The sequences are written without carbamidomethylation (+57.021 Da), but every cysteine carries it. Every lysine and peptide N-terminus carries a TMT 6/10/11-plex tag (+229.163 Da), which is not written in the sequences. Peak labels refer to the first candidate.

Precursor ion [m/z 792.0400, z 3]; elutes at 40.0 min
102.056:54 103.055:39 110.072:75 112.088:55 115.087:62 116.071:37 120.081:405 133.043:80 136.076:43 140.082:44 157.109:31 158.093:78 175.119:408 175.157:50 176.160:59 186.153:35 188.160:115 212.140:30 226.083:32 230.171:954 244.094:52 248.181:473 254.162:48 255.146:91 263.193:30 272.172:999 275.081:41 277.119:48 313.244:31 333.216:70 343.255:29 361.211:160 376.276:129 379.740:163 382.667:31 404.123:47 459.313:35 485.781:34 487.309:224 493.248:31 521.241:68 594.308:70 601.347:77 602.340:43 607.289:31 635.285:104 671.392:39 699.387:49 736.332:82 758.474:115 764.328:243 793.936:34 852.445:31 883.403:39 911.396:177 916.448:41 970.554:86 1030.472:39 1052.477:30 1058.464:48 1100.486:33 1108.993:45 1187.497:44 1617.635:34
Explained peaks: y1 +R = 175.12, y2 +P = 272.17, y4 +KE = 758.47, y4++ = 379.74, y6 +PD = 970.55, y6++ = 485.78, y8++ +GC = 594.31, b1 +M = 361.21, b2 +C = 521.24, b3 +N = 635.29, b4 +E = 764.33, b5 +F = 911.40, b6 +F = 1058.46, y1-H2O = 157.11, y1-NH3 = 158.09, y2-H2O = 254.16, y2-NH3 = 255.15, a1 = 333.22, a2 = 493.25, a3 = 607.29, a4 = 736.33, a5 = 883.40, a6 = 1030.47, int NE-H2O = 226.08, int NE = 244.09, int CN = 275.08, int EF = 277.12, int CNE = 404.12, int KE-CO = 459.31, int KE = 487.31, int DKE = 602.34, int PDKE = 699.39, immonium E = 102.06, immonium R-NH3 = 112.09, immonium F = 120.08, immonium C(cam) = 133.04, tag ion = 230.17
Candidates:
#1 MCNEFFEGCPDKEPR | 99%
Elemental formula: C96[13C]8H158N24[15N]2O31S3 | Theoretical neutral mass: 2373.0958 Da | Explained intensity: 76% | Backbone bonds with an ion: 11 of 14 | Taxon: Mus musculus | Precursor neutral mass: 2373.098 Da | Cleavage: one end was not made by the enzyme

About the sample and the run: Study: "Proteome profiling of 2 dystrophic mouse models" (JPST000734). The sample originates from Mus musculus. Sample conditions: strain: C57BL/6 background; material: tibialis anterior muscle; health: mixed: healthy and Duchenne muscular dystrophy models; multiplexed genotypes: wild type, mdx, mdx52 (3 mice each); fraction: IEF fraction 45. Proteolysis: trypsin. For these measurements the instrument was Q Exactive and fragmentation was done by HCD.